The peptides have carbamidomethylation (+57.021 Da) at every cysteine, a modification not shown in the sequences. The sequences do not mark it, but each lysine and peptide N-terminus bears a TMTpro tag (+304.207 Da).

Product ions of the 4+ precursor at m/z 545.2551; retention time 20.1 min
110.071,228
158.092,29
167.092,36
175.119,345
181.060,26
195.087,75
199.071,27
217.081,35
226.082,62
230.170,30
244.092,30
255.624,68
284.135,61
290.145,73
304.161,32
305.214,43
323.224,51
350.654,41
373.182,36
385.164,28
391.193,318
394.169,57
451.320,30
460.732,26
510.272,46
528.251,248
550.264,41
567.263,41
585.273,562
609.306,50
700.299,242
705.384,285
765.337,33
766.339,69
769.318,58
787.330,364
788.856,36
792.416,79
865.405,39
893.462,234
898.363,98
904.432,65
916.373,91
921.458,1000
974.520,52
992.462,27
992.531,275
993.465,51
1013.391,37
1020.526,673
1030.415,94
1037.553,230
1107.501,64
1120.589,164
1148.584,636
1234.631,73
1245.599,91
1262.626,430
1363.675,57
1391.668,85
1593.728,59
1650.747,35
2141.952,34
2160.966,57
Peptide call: REDSEVQNESDGHTDR, probability 99%
Formula: C79[13C]7H137N27[15N]2O37
Monoisotopic mass: 2176.9906 Da
Mass error: +0.3 ppm
Species: Mus musculus
Neutral mass: 2176.991 Da
Residues the ladder does not order: R1-D3
Fragment matches:
110.07 → imm. H
158.09 → y1-NH3
167.09 → int GH-CO
175.12 → y1
195.09 → int GH
199.07 → int SE-H2O
217.08 → int SE
226.08 → int NE-H2O
244.09 → int NE
255.62 → y4-H2O++
284.14 → y5-H2O++
290.15 → y2
305.21 → tag ion
350.65 → y6++
373.18 → y3-H2O
385.16 → y7-H2O++
391.19 → y3
394.17 → y7++
528.25 → y4
567.26 → y5-H2O
585.27 → y5
700.30 → y6
705.38 → b3
769.32 → y7-H2O
787.33 → y7
788.86 → b11-NH3++
792.42 → b4
893.46 → a5
898.36 → y8-H2O
904.43 → b5-NH3
916.37 → y8
921.46 → b5
992.53 → a6
1013.39 → y9-NH3
1020.53 → b6
1030.42 → y9
1120.59 → a7
1148.58 → b7
1234.63 → a8
1245.60 → b8-NH3
1262.63 → b8
1363.68 → a9
1391.67 → b9
1593.73 → b11
1650.75 → b12

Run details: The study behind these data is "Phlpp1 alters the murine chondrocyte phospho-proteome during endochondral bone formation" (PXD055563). In terms of species, the sample is from Mus musculus. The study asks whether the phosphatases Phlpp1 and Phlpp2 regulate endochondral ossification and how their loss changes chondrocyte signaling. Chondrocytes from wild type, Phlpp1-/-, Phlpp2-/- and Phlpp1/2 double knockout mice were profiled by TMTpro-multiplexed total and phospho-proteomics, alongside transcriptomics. The sample was digested using trypsin. What were the spectra measured on? Orbitrap Fusion Lumos.